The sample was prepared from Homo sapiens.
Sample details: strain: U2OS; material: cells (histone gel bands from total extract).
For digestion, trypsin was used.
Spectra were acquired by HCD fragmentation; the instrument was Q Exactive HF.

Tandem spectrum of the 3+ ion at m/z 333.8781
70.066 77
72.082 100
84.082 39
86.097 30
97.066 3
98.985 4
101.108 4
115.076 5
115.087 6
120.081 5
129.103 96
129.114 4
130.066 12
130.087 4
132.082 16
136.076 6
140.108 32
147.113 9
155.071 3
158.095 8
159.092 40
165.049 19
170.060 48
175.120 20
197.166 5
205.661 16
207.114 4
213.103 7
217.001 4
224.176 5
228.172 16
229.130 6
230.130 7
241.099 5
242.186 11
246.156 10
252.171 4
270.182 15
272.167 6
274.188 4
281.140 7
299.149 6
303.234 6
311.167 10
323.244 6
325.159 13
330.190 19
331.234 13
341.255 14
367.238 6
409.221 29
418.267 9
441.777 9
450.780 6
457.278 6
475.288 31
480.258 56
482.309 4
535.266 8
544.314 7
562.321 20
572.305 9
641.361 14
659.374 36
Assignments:
m/z 147.113: y1+ +K
m/z 331.234: y2+ +K[Propionyl]
m/z 418.267: y3+ +S
m/z 475.288: y4+ +G
m/z 562.321: y5+ +S
m/z 659.374: y6+ +P
m/z 330.190: y6++
m/z 450.780: y8++ +KL
m/z 228.172: b2+ +VK
m/z 341.255: b3+ +L
m/z 129.103: y1-H2O+
m/z 130.087: y1-NH3+
m/z 457.278: y4-H2O+
m/z 544.314: y5-H2O+
m/z 641.361: y6-H2O+
m/z 441.777: y8-H2O++
m/z 323.244: b3-H2O+
m/z 242.186: internal KL
m/z 70.066: imm P
m/z 72.082: imm V
m/z 84.082: imm K-NH3
m/z 86.097: imm L/I
m/z 101.108: imm K
Match: VKLPSGSK[Propionyl]K [high]
Modifications: propionylation on K8
Intensity explained: 54%
Bonds covered: 8 of 8
From protein: Large ribosomal subunit protein uL2 (RPL8, P62917)
Measured neutral mass: 998.612 Da